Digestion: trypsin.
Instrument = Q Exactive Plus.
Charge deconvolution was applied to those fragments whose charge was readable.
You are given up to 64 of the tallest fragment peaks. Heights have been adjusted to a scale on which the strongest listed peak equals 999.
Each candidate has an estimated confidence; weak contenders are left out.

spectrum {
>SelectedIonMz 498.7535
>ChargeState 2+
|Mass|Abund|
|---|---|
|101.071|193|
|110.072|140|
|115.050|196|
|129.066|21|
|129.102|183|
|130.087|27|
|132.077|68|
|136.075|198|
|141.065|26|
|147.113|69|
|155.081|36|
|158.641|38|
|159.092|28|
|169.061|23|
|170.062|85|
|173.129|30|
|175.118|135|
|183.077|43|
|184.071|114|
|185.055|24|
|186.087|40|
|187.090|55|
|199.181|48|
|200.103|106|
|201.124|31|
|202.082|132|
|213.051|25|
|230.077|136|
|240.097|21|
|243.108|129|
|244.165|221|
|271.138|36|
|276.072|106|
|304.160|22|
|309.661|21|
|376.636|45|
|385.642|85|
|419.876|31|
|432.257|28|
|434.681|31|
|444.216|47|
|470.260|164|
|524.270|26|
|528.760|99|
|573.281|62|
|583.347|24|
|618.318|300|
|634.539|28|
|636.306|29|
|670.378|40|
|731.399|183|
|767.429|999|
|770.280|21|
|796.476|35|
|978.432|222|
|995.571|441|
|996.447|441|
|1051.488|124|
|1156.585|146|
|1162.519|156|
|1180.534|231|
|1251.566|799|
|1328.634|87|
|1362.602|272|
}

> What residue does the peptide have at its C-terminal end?
K, that is, lysine.

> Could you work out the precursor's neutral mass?
995.492 Da = 2 × (m/z − 1.00728).

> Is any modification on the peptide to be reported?
Modifications to report: none.

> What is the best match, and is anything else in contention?
  NDPSLPEPK	0.99

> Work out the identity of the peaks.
{"129.102": "y1-H2O", "130.087": "y1-NH3", "147.113": "y1", "202.082": "a2", "213.051": "b2-NH3", "230.077": "b2", "244.165": "y2", "470.260": "y4", "524.270": "PSLPE internal", "583.347": "y5", "670.378": "y6", "767.429": "y7"}

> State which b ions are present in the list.
b2.

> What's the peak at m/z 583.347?
m/z 583.347 is identified as y5, representing the last 5 residues (LPEPK), charge 1+.